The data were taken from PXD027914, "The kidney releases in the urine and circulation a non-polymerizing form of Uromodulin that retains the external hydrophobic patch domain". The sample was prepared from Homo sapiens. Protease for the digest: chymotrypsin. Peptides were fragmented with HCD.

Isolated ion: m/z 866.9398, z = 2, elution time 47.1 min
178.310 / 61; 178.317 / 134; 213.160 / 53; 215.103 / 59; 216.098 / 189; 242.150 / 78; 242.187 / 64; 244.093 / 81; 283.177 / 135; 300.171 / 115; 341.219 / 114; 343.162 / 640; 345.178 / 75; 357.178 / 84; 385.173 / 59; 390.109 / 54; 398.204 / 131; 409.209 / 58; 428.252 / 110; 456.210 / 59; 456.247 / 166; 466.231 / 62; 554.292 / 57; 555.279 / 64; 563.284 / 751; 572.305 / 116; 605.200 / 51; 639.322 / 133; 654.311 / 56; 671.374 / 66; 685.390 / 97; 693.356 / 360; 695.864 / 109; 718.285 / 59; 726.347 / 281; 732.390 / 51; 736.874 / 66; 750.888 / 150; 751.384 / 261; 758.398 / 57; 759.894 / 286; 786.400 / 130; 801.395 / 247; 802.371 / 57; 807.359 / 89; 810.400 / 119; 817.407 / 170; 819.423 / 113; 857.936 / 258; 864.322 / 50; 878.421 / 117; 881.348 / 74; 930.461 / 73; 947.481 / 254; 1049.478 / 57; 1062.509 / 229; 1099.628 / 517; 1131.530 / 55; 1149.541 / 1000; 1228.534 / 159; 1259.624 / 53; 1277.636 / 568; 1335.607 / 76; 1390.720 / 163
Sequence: VDQLKSDQSRLDSEL (prob. 99%)
Backbone bonds with an ion: 12 of 14 | Protein match: Keratin, type II cytoskeletal 1 (KRT1, P04264) | Position in protein: 242-256 | Species: Homo sapiens | Neutral mass: 1731.865 Da | Termini: one end was not made by the enzyme | Order not fixed by the main ion series: R10-D12
Ion assignments: y6 = 732.390; y7 = 819.423; y8 = 947.481; y9 = 1062.509; y10 = 1149.541; y11 = 1277.636; y11(2+) = 639.322; y12 = 1390.720; y12(2+) = 695.864; y13(2+) = 759.894; y14(2+) = 817.407; b2 = 215.103; b3 = 343.162; b4 = 456.247; b6 = 671.374; b7 = 786.400; b12(2+) = 693.356; b13(2+) = 736.874; b14(2+) = 801.395; y8-NH3 = 930.461; y10-H2O = 1131.530; y11-H2O = 1259.624; y13-H2O(2+) = 750.888; y13-NH3(2+) = 751.384; a4 = 428.252; parent-H2O(2+) = 857.936; int(QS) = 216.098; int(QL) = 242.150; int(LK) = 242.187; int(DQ) = 244.093; int(DQL) = 357.178